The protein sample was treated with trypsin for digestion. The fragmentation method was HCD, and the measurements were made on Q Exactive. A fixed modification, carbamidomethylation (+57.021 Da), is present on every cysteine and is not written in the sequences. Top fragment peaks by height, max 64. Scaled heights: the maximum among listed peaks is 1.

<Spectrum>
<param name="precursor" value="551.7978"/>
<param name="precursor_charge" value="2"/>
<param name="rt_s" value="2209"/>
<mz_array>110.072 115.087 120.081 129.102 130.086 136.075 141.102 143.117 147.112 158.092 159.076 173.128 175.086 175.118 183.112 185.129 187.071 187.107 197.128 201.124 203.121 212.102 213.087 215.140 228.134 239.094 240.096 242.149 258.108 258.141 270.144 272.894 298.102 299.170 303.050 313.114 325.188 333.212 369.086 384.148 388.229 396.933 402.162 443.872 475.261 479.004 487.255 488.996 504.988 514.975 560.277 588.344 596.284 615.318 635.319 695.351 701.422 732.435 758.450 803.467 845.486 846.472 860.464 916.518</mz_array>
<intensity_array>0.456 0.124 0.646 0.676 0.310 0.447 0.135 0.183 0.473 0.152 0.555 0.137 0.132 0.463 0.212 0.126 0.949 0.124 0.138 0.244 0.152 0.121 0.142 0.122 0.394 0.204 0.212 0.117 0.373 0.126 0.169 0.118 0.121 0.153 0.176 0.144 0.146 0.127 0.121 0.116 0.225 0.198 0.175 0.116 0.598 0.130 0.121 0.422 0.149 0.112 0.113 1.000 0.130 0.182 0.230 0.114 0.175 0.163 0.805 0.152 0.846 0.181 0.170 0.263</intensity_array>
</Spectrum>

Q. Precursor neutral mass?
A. 1101.581 Da, the result of (m/z minus 1.00728) times 2.

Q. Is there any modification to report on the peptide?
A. No reportable modification.

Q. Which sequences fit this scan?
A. DAASGILSGVGR - 0.99

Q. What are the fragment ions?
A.
588.344	y(6)+
187.071	b(2)+
845.486	y(9)+
758.450	y(8)+
475.261	y(5)+
159.076	a(2)+
175.118	y(1)+
258.108	b(3)+
916.518	y(10)+
201.124	LS internal
388.229	y(4)+
240.096	b(3)-H2O+
183.112	LS-H2O internal
701.422	y(7)+
402.162	b(5)+
158.092	y(1)-NH3+
173.128	LS-CO internal
384.148	b(5)-H2O+

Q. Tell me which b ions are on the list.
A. b2, b3 and b5.